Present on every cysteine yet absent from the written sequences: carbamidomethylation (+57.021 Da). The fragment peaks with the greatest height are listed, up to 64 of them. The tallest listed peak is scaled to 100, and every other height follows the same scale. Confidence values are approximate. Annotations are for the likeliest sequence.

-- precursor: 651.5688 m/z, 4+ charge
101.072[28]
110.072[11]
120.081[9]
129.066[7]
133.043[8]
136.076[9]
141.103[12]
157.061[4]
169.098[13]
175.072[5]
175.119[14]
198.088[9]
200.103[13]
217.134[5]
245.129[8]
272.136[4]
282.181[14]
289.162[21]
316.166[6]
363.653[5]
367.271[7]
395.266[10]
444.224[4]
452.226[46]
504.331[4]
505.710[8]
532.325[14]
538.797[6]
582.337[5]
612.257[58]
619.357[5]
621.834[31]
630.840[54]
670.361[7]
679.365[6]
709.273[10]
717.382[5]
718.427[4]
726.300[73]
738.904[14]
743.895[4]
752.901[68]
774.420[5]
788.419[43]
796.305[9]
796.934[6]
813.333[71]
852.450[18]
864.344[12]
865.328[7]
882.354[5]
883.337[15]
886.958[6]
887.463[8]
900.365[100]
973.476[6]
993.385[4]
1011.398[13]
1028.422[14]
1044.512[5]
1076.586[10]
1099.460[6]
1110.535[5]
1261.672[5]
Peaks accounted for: 175.119 y1 +R, 289.162 y2 +N, 452.226 y3 +Y, 612.257 y4 +C, 726.300 y5 +N, 363.653 y5++, 813.333 y6 +S, 900.365 y7 +S, 1028.422 y8 +Q, 1099.460 y9 +A, 169.098 b2 +AP, 282.181 b3 +L, 395.266 b4 +L, 532.325 b5 +H, 619.357 b6 +S, 718.427 b7 +V, 1076.586 b10 +SRD, 538.797 b10++, 630.840 b12++ +PS, 679.365 b13++ +P, 752.901 b14++ +F, 788.419 b15++ +A, 852.450 b16++ +Q, 272.136 y2-NH3, 709.273 y5-NH3, 796.305 y6-NH3, 882.354 y7-H2O, 883.337 y7-NH3, 1011.398 y8-NH3, 505.710 y8-H2O++, 621.834 b12-H2O++, 670.361 b13-H2O++, 743.895 b14-H2O++, 886.958 b17-H2O++, 141.103 a2, 367.271 a4, 504.331 a5, 157.061 SS-H2O internal, 175.072 SS internal, 200.103 AQ internal, 217.134 PF-CO internal, 245.129 PF internal, 316.166 PFA internal, 444.224 PFAQ internal, 101.072 immonium Q, 110.072 immonium H, 120.081 immonium F, 133.043 immonium C(cam), 136.076 immonium Y, 887.463 b17-H2O++ M+1
Candidate peptides:
* APLLHSVSRDPSPFAQSSNCYNR	0.99
PTMs: only the fixed ones; Intensity explained: 91%; Bonds covered: 18 of 22; Protein: Methylcytosine dioxygenase TET3 (TET3, O43151); Organism: Homo sapiens; Precursor neutral mass: 2602.246 Da; Stretches of unproven order: A1-P2, S8-D10, P11-S12

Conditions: The sample derives from Homo sapiens. For digestion, trypsin was used. Fragmentation by HCD.